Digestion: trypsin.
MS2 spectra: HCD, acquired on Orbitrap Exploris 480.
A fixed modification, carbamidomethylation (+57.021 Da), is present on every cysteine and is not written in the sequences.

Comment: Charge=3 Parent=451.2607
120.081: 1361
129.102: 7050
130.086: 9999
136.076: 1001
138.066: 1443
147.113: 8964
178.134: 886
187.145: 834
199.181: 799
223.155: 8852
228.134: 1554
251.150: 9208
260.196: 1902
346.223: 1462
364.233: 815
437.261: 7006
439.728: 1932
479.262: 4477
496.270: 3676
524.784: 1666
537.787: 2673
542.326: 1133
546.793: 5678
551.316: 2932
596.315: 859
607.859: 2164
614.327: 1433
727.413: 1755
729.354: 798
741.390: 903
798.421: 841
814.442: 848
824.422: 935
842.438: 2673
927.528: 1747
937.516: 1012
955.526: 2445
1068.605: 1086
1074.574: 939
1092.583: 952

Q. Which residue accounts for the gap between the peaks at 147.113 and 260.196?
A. A residue mass of 113.084, that of leucine or isoleucine (L/I), matches the observed gap of 113.083.

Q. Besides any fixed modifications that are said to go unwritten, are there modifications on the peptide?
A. No.

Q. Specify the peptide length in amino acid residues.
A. 11 amino acid residues.

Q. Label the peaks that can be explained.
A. 129.102 is y1-H2O, 130.086 is y1-NH3, 147.113 is y1, 223.155 is a2, 251.150 is b2, 260.196 is y2, 346.223 is b3-H2O, 364.233 is b3, 437.261 is y7²⁺, 439.728 is b7²⁺, 479.262 is b4, 496.270 is b8²⁺, 537.787 is b9-H2O²⁺, 546.793 is b9²⁺, 551.316 is y9²⁺, 607.859 is y10²⁺, 1074.574 is b9-H2O, 1092.583 is b9

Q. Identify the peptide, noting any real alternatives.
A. HLIDNRELTLK
Estimated probability: 99%

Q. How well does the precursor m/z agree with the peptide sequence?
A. theoretical_mz=451.2613; error=-1.2 ppm.

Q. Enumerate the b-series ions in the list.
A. b2, b3, b4, b7, b8 and b9.

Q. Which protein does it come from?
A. Gastrula zinc finger protein xFG20-1-like isoform X2 (LOC113505463, A0A7E5WUL1), residues 543 to 553.